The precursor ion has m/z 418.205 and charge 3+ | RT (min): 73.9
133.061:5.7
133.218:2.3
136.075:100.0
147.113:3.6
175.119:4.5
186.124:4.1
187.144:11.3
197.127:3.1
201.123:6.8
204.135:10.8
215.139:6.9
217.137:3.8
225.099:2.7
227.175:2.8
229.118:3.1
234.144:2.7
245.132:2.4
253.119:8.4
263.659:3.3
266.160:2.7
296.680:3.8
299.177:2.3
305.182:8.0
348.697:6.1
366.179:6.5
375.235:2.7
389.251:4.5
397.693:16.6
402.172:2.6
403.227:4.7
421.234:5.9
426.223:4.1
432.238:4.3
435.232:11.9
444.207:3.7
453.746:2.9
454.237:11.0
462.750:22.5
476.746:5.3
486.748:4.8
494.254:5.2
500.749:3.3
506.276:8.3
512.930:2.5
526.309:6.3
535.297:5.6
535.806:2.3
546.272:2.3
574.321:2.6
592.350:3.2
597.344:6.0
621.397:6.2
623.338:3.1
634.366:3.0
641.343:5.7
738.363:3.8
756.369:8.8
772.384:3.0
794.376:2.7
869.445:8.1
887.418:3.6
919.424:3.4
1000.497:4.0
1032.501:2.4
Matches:
1) LDHKFDLMYA (very strong)
Modified residues: none
Molecular formula: C58H85N13O16S
Neutral mass: 1251.593 Da
Specificity: one end was not made by the enzyme
Residues the ladder does not order: L1-D2, K4-F5, Y9-A10
What each peak is: 253.12: y2 +YA; 229.12: b2 +LD; 366.18: b3 +H; 641.34: b5 +KF; 756.37: b6 +D; 869.45: b7 +L; 435.23: b7++; 1000.50: b8 +M; 500.75: b8++; 623.34: b5-H2O; 738.36: b6-H2O; 426.22: b7-H2O++; 201.12: a2; 217.14: LM-CO internal; 245.13: LM internal; 266.16: HK internal; 136.08: imm. Y

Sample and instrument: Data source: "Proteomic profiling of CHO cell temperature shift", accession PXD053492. Organism: Cricetulus griseus. Digestion: trypsin. Recorded with HCD fragmentation (instrument: Orbitrap Eclipse).